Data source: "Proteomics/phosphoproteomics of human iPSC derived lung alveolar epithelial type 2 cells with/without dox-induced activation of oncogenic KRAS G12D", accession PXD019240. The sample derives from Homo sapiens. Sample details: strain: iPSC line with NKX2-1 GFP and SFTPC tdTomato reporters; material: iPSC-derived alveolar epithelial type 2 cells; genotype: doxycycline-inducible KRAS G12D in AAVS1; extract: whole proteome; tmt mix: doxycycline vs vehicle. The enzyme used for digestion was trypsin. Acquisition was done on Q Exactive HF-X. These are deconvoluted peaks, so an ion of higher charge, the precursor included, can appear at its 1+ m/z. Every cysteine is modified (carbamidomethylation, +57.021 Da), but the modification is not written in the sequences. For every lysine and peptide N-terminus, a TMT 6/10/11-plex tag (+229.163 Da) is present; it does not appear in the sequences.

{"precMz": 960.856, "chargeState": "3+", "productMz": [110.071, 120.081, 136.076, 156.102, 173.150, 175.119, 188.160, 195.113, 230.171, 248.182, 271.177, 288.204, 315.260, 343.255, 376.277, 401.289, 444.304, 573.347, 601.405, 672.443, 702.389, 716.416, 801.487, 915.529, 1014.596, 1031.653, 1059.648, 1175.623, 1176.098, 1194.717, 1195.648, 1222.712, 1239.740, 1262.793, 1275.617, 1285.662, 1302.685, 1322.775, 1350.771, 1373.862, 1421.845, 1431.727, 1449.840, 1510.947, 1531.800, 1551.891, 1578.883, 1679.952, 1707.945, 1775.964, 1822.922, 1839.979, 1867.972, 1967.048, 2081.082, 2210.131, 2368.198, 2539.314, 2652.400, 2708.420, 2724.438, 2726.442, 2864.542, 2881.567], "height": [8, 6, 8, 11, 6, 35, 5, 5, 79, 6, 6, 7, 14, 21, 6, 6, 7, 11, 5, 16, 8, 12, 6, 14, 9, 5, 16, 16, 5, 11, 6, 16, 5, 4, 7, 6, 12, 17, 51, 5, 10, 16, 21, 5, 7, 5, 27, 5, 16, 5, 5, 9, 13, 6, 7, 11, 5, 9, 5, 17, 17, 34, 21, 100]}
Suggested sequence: LTEEKYQVEQCVNEASIIIR
Certainty: 99%
Mods: only the fixed ones | Calculated mass: 2879.5468 Da | Bonds covered: 17 of 19 | Protein: Spermatid perinuclear RNA-binding protein (STRBP, Q96SI9) | Species: Homo sapiens | Precursor neutral mass: 2879.546 Da
Interpreted peaks: immonium Y (136.076), y1 (175.119), whole tag (230.171), y2-NH3 (271.177), y2 (288.204), a1 (315.260), b1 (343.255), y3 (401.289), b2 (444.304), b3 (573.347), y5 (601.405), y6 (672.443), b4 (702.389), b8-H2O(2+) (716.416), y7 (801.487), y8 (915.529), y9 (1014.596), a5 (1031.653), b5 (1059.648), a6 (1194.717), b6 (1222.712), y11-NH3 (1285.662), y11 (1302.685), a7 (1322.775), b7 (1350.771), a8 (1421.845), y12 (1431.727), b8 (1449.840), b9 (1578.883)